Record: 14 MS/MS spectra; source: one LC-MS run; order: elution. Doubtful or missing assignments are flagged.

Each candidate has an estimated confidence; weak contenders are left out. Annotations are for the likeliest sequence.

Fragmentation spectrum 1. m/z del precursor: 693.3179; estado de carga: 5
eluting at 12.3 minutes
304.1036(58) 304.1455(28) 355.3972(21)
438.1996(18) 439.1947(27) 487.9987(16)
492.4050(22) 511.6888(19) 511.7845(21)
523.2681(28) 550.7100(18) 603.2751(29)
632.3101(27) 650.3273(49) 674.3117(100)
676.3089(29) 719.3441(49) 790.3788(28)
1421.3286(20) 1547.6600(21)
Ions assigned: 632.3101 (y8) | 719.3441 (y9 +S) | 790.3788 (y10 +A) | 603.2751 (b5) | 674.3117 (b6 +A)
Top hit: ERSTEAPGGSSEAASHAPGKPSGGSGGEHASSGGAGGAR [0.60] / anything else [0.40]

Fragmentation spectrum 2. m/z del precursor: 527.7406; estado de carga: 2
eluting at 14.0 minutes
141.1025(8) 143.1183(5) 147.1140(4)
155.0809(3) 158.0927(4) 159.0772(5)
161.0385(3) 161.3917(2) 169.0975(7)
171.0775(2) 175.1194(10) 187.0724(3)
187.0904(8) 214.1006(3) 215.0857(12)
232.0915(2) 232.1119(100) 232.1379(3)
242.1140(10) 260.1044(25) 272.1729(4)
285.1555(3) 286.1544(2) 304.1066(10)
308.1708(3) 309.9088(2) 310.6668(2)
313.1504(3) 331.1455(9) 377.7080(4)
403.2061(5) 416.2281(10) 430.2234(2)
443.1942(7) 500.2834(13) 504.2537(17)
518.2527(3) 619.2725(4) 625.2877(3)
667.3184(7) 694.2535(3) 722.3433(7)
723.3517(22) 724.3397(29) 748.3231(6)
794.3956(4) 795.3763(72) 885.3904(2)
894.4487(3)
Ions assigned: 175.1194 (y1 +R) | 232.1379 (y2 +G) | 403.2061 (y4 +GN) | 504.2537 (y5 +T) | 667.3184 (y6 +Y) | 724.3397 (y7 +G) | 795.3763 (y8 +A) | 894.4487 (y9 +V) | 260.1044 (b2 +C[+57.0215]V) | 331.1455 (b3 +A) | 158.0927 (y1-NH3) | 232.1119 (a2) | 159.0772 (int. TG)
Top hit: C[+57.0215]VAGYTGNGR [0.99]
Backbone bonds with an ion: 8 of 9

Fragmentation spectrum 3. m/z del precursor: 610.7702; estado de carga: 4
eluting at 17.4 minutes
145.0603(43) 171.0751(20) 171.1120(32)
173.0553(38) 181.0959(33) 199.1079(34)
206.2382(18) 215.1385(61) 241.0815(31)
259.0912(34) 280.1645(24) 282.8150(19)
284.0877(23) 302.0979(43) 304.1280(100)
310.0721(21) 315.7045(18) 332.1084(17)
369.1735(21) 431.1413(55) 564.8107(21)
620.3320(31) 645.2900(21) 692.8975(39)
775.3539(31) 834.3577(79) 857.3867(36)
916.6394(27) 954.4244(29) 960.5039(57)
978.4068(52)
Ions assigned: 620.3320 (y5) | 960.5039 (y8 +PKD) | 775.3539 (y13(2+)) | 173.0553 (b2 +DG) | 302.0979 (b3 +E) | 431.1413 (b4 +E) | 978.4068 (b9) | 284.0877 (b3-H2O) | 145.0603 (a2) | 332.1084 (int. SDE)
Top hit: DGEEPTVYSDEEEPKDESTRK [0.90]
Backbone bonds with an ion: 7 of 20

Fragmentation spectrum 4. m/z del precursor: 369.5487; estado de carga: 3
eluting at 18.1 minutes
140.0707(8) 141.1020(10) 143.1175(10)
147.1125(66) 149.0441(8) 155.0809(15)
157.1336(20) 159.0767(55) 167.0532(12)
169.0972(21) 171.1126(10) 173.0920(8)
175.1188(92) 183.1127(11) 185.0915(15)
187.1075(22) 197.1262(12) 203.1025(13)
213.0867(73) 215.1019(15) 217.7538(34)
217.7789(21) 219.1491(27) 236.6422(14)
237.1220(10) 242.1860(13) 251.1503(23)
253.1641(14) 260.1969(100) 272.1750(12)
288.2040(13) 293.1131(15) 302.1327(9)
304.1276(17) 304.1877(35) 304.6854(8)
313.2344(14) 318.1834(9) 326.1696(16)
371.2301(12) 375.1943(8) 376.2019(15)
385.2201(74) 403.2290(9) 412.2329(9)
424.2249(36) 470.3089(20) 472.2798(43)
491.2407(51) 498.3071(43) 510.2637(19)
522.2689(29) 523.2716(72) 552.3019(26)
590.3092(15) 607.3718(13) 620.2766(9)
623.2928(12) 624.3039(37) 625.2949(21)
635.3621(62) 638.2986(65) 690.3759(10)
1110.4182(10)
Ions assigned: 147.1125 (y1 +K) | 260.1969 (y2 +L) | 472.2798 (y4 +PD) | 236.6422 (y4(2+)) | 385.2201 (b3 +LRD) | 498.3071 (b4 +L) | 635.3621 (b5 +H) | 318.1834 (b5(2+)) | 424.2249 (b7(2+) +PD) | 242.1860 (y2-H2O) | 253.1641 (b2-NH3) | 470.3089 (a4) | 607.3718 (a5) | 326.1696 (int. PDL)
Top hit: LRDLHPDLK [0.99]
Backbone bonds with an ion: 5 of 8

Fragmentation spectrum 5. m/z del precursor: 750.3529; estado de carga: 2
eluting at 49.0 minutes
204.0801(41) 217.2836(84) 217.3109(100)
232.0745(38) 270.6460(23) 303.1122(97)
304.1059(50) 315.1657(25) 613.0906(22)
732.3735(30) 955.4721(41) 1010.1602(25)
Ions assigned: 955.4721 (y8) | 232.0745 (b2 +C[+57.0215]A) | 303.1122 (b3 +A) | 204.0801 (a2)
Top hit: C[+57.0215]AALEGTIYC[+57.0215]VSR [0.90]
Backbone bonds with an ion: 3 of 12

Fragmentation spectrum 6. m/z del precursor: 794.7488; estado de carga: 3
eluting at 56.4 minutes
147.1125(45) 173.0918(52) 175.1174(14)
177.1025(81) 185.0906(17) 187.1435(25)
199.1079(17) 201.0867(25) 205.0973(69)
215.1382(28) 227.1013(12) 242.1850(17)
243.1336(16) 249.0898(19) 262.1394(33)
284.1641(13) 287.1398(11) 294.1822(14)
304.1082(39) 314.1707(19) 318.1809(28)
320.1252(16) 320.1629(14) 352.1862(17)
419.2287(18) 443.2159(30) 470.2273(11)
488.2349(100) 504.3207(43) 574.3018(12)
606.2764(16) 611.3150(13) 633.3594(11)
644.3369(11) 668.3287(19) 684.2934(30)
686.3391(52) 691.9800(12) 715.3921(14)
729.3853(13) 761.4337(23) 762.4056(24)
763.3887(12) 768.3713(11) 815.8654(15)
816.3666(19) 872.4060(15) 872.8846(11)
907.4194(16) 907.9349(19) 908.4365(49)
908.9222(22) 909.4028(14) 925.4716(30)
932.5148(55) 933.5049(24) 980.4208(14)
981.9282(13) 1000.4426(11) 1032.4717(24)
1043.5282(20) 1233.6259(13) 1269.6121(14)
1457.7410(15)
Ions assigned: 147.1125 (y1 +K) | 294.1822 (y2 +F) | 504.3207 (y4 +PL) | 633.3594 (y5 +E) | 762.4056 (y6 +E) | 932.5148 (y8 +GL) | 1457.7410 (y14) | 729.3853 (y14(2+)) | 242.1850 (b2 +KL) | 925.4716 (b9) | 611.3150 (b13(2+)) | 1043.5282 (y9-NH3) | 908.4365 (b9-NH3)
Top hit: KLPGSGQQEPGAATQGLEEPLFK [0.90]
Backbone bonds with an ion: 9 of 22

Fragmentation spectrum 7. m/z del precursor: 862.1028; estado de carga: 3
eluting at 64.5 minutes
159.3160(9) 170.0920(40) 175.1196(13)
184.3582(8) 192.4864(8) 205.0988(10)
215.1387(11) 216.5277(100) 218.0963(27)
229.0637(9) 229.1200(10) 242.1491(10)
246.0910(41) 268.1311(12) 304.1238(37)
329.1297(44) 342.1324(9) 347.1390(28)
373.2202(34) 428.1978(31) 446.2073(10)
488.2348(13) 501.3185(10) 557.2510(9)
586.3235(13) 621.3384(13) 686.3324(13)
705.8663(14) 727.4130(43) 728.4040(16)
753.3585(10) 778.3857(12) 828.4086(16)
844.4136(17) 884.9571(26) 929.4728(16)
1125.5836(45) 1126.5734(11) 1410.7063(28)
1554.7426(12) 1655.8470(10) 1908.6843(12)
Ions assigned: 175.1196 (y1 +R) | 373.2202 (y3 +PT) | 501.3185 (y4 +K) | 727.4130 (y6 +PE) | 1125.5836 (y10) | 1410.7063 (y13 +PTS) | 705.8663 (y13(2+)) | 1655.8470 (y16 +TGS) | 828.4086 (y16(2+)) | 884.9571 (y17(2+) +L) | 246.0910 (b2 +NM) | 347.1390 (b3 +T) | 446.2073 (b4 +V) | 929.4728 (b8) | 229.0637 (b2-NH3) | 329.1297 (b3-H2O) | 428.1978 (b4-H2O) | 218.0963 (a2) | 215.1387 (int. LT) | 229.1200 (int. VE) | 242.1491 (int. QL)
Top hit: NMTVEQLLTGSPTSPTAEPEKPTR [0.90]
Backbone bonds with an ion: 11 of 23

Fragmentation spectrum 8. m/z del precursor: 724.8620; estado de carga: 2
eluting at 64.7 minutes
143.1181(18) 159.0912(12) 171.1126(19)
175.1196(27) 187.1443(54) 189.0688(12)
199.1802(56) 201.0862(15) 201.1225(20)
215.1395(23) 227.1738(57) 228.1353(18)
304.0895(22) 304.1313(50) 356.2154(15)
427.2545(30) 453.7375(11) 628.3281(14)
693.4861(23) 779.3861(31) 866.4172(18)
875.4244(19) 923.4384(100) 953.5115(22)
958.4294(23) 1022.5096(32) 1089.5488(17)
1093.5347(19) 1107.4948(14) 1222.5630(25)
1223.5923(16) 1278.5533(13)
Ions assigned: 175.1196 (y1 +R) | 1222.5630 (y9) | 227.1738 (b2 +IL) | 356.2154 (b3 +E) | 875.4244 (b7) | 199.1802 (a2)
Top hit: ILEM[+15.9949]DKEENRR [0.90]
Backbone bonds with an ion: 4 of 10
Probable co-eluting peptide: LLEAVGSPAC[+57.0215]YLR, 2+, precursor 724.88. Ions: 427.2545 (b4) | 779.3861 (y6) | 866.4172 (y7) | 923.4384 (y8) | 1022.5096 (y9)

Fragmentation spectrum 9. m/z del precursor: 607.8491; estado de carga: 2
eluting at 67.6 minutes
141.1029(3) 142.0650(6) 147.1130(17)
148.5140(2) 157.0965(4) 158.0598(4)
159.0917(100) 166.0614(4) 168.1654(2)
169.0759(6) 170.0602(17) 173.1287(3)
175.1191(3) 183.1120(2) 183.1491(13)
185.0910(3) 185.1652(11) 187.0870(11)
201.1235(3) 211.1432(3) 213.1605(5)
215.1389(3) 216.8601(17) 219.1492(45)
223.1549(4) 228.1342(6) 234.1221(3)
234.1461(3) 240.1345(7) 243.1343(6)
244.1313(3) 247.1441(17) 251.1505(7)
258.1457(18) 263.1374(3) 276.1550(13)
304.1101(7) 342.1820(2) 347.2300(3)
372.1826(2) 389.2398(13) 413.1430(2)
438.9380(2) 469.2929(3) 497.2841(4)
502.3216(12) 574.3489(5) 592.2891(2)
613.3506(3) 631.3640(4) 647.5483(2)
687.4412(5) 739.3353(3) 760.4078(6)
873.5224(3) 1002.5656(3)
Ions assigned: 147.1130 (y1 +K) | 234.1461 (y2 +S) | 347.2300 (y3 +L) | 687.4412 (y6 +IVQ) | 873.5224 (y7 +W) | 228.1342 (b2 +IN) | 342.1820 (b3 +N) | 159.0917 (Imm-W)
Top hit: INNWIVQLSK [0.99]
Backbone bonds with an ion: 6 of 9

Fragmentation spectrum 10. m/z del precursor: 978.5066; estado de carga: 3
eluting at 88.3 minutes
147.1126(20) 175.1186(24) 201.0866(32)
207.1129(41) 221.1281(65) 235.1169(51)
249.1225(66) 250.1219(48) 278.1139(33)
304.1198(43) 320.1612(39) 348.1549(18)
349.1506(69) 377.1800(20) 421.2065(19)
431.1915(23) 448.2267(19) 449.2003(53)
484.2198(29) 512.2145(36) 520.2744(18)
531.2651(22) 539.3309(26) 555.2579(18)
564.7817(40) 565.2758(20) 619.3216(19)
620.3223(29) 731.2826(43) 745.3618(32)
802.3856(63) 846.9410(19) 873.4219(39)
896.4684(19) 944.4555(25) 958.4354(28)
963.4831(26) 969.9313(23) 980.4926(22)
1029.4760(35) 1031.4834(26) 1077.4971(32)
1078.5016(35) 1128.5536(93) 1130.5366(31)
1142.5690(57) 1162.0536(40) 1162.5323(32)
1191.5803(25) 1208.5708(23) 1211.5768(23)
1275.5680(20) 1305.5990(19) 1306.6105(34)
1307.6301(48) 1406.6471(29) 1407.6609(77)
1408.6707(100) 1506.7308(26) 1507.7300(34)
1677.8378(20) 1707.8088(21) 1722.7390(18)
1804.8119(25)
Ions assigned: 175.1186 (y1 +R) | 958.4354 (y9) | 1029.4760 (y10 +A) | 1142.5690 (y11 +L) | 846.9410 (b16(2+)) | 896.4684 (b17(2+) +V)
Top hit: RAAVAPEEVSEVIFGHVLAAGC[+57.0215]GQNPVR [0.60] / anything else [0.40]

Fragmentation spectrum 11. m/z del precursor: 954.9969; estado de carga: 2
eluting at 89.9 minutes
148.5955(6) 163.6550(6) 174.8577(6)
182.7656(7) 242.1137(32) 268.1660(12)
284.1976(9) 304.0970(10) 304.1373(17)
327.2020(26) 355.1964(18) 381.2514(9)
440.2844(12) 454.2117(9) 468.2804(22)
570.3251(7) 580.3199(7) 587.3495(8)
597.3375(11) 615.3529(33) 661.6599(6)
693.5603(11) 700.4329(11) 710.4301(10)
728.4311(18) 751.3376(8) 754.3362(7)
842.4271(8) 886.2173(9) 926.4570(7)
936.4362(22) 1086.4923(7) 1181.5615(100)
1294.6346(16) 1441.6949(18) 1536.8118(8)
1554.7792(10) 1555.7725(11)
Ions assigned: 751.3376 (y7) | 1181.5615 (y11) | 1294.6346 (y12 +I) | 1441.6949 (y13 +F) | 1554.7792 (y14 +I) | 242.1137 (b3 +SPG) | 355.1964 (b4 +I) | 468.2804 (b5 +I) | 615.3529 (b6 +F) | 728.4311 (b7 +I) | 1536.8118 (y14-H2O) | 597.3375 (b6-H2O) | 710.4301 (b7-H2O) | 327.2020 (a4) | 440.2844 (a5) | 587.3495 (a6) | 700.4329 (a7) | 268.1660 (int. PGI) | 284.1976 (int. GII) | 381.2514 (int. PGII) | 1555.7725 (y14 iso1)
Top hit: SPGIIFIPGYISNMNGTK [0.90]
Backbone bonds with an ion: 6 of 17

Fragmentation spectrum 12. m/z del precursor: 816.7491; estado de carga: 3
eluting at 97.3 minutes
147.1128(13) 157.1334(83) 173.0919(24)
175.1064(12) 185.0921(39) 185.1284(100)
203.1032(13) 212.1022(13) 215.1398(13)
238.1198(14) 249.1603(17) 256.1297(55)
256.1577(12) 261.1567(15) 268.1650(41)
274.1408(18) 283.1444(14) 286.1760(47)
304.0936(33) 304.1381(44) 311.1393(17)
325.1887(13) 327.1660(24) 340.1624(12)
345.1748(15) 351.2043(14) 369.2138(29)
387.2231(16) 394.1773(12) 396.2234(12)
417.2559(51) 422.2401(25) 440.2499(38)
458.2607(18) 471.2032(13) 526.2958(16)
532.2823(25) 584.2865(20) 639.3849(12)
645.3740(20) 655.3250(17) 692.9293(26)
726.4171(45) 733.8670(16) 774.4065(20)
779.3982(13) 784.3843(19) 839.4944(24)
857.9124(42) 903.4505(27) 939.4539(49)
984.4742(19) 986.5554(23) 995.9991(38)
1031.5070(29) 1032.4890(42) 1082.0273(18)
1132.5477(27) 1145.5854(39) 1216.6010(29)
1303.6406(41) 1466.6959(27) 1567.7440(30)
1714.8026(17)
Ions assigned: 147.1128 (y1 +K) | 261.1567 (y2 +N) | 417.2559 (y3 +R) | 532.2823 (y4 +D) | 645.3740 (y5 +I) | 774.4065 (y6 +E) | 903.4505 (y7 +E) | 1032.4890 (y8 +E) | 1216.6010 (y10 +AL) | 1466.6959 (y12 +YS) | 733.8670 (y12(2+)) | 1567.7440 (y13 +T) | 784.3843 (y13(2+)) | 1714.8026 (y14 +F) | 857.9124 (y14(2+)) | 939.4539 (y15(2+) +Y) | 995.9991 (y16(2+) +L) | 1031.5070 (y17(2+) +A) | 1082.0273 (y18(2+) +T) | 1132.5477 (y19(2+) +T) | 185.1284 (b2 +LA) | 286.1760 (b3 +T) | 387.2231 (b4 +T) | 458.2607 (b5 +A) | 1145.5854 (b10) | 1303.6406 (b12 +SA) | 268.1650 (b3-H2O) | 369.2138 (b4-H2O) | 440.2499 (b5-H2O) | 157.1334 (a2) | 173.0919 (int. AT) | 175.1064 (int. TT-CO) | 185.0921 (int. TT-H2O) | 203.1032 (int. TT) | 256.1297 (int. ATT-H2O) | 274.1408 (int. ATT) | 283.1444 (int. YF-CO) | 311.1393 (int. YF) | 345.1748 (int. ATTA)
Top hit: LATTALYFTYSALEEEIDRNK [0.99]
Backbone bonds with an ion: 19 of 20

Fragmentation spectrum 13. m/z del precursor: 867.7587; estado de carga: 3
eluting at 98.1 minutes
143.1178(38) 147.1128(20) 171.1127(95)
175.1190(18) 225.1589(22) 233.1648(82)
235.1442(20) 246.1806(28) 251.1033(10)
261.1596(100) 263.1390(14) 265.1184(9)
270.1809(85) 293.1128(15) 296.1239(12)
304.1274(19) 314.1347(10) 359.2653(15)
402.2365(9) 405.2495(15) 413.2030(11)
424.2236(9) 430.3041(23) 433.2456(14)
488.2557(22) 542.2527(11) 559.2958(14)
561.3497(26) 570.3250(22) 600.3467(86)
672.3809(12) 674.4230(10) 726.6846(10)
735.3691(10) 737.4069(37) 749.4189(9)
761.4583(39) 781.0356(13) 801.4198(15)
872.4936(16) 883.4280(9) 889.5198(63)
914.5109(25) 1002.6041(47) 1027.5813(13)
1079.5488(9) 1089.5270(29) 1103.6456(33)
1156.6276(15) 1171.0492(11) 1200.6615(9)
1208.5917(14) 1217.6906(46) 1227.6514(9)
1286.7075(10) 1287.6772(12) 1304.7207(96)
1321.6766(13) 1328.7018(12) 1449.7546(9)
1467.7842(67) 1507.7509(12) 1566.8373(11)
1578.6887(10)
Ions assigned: 175.1190 (y1 +R) | 600.3467 (y5) | 737.4069 (y6 +H) | 1079.5488 (y9 +ENV) | 1208.5917 (y10 +E) | 1321.6766 (y11 +L) | 1507.7509 (y12 +W) | 883.4280 (y14(2+) +EE) | 1089.5270 (y18(2+)) | 726.6846 (y18(3+)) | 1171.0492 (y19(2+) +Y) | 781.0356 (y19(3+)) | 261.1596 (b2 +IF) | 424.2236 (b3 +Y) | 233.1648 (a2) | 296.1239 (int. PDT-H2O) | 314.1347 (int. PDT) | 413.2030 (int. PDTV)
Top hit: IFYPDTVEEWLEENVHPSLQR [0.99]
Backbone bonds with an ion: 10 of 20

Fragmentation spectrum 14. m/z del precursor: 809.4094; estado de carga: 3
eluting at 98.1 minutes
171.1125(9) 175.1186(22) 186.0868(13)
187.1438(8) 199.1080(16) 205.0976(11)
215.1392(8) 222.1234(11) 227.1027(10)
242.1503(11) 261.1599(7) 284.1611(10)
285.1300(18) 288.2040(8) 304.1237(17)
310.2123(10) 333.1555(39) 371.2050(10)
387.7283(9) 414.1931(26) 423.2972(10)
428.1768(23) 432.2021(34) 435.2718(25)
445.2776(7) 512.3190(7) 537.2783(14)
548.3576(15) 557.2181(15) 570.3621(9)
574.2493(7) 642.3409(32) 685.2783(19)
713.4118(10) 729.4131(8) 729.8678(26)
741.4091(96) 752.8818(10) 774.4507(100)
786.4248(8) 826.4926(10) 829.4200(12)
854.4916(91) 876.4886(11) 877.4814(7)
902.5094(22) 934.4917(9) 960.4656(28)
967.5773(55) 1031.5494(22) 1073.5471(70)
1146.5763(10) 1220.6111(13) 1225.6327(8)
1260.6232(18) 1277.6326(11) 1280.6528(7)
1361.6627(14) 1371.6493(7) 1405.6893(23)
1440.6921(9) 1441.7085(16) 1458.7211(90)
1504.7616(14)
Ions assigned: 445.2776 (y4) | 1225.6327 (y11) | 934.4917 (y16(2+)) | 284.1611 (b3-H2O)
Top hit: STLQELNQTWANLDHMVGQLK [0.60] / anything else [0.40]

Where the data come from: The sample is from Bos taurus. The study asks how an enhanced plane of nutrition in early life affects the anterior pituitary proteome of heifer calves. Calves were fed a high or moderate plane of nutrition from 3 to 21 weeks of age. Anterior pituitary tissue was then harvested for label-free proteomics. Recorded for this sample: material: anterior pituitary; treatment: high plane of nutrition; time: 21 weeks of age. Digestion enzyme: trypsin. Peptides were fragmented with HCD and the spectra were recorded on Q Exactive HF.